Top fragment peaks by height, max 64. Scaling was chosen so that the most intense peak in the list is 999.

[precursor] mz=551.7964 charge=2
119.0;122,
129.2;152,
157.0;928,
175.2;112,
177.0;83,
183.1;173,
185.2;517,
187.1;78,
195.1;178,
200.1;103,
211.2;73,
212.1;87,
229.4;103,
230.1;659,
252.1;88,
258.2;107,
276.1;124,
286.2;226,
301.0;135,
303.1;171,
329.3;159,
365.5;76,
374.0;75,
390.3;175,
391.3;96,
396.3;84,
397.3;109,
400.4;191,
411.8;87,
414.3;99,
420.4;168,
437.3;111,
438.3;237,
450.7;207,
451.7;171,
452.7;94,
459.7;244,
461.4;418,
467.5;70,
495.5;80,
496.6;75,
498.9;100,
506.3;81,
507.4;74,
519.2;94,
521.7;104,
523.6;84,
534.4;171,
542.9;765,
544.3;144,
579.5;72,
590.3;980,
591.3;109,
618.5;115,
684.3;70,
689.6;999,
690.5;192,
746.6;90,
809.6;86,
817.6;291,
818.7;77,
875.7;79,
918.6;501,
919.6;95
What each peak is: y1 +R = 175.2; y3 +SQ = 390.3; y4 +A = 461.4; y5 +E = 590.3; y6 +V = 689.6; y7 +Q = 817.6; y8 +T = 918.6; b2 +AI = 185.2; b3 +T = 286.2; b4 +Q = 414.3; b4-H2O = 396.3; b4-NH3 = 397.3; b5-H2O = 495.5; a3 = 258.2; precursor-H2O²⁺ = 542.9; y5 iso1 = 591.3; y6 iso1 = 690.5; y7 iso1 = 818.7; y8 iso1 = 919.6
Leading candidate: AITQVEASQR
Chance of being right: 99%
Close rivals: none found
PTMs: none | Molecular formula: C45H79N15O17 | Calculated monoisotopic mass: 1101.5778 Da | Cleavages seen: 7 of 9 | Neutral mass: 1101.578 Da | Order taken from the database: A1-I2, S8-Q9

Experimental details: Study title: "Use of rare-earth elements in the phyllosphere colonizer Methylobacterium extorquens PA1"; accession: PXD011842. Sample species: Methylorubrum extorquens PA1. Sample details: strain: PA1; material: bacterial cells. Peptides were produced with trypsin as the protease. Acquisition: HCD on Orbitrap Fusion. MS2 resolution: low (0.5 m/z tolerance).